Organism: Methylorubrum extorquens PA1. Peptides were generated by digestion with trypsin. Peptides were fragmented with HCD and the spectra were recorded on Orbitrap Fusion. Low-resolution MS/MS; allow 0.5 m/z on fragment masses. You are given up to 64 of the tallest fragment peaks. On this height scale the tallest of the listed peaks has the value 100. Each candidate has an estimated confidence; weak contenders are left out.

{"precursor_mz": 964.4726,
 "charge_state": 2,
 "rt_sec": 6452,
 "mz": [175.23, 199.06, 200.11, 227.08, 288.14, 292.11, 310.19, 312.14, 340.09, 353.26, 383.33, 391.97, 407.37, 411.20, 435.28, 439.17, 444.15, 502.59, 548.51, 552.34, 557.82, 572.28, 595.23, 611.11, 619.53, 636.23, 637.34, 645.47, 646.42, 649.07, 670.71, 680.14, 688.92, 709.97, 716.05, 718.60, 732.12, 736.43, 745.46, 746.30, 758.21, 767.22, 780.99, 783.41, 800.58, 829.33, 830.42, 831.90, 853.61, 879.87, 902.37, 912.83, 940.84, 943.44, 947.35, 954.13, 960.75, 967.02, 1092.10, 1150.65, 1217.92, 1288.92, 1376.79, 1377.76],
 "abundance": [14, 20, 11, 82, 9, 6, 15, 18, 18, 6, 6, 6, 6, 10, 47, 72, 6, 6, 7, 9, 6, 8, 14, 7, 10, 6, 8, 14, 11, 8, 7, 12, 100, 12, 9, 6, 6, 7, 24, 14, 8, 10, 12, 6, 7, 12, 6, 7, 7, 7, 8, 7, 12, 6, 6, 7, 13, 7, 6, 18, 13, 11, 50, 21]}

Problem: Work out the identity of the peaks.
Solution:
175.23 y1
288.14 y2
435.28 y3
548.51 y4
619.53 y5
1150.65 y9
1376.79 y11
688.92 y11(2+)
745.46 y12(2+)
310.19 b3
439.17 b4
552.34 b5
736.43 y12-18(2+)
292.11 b3-18
411.20 a4
1377.76 y11+i

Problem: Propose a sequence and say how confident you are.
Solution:
1. [-17.0265]-QTPEIPEGC[+57.0215]QWAIFLR (prob. 0.99)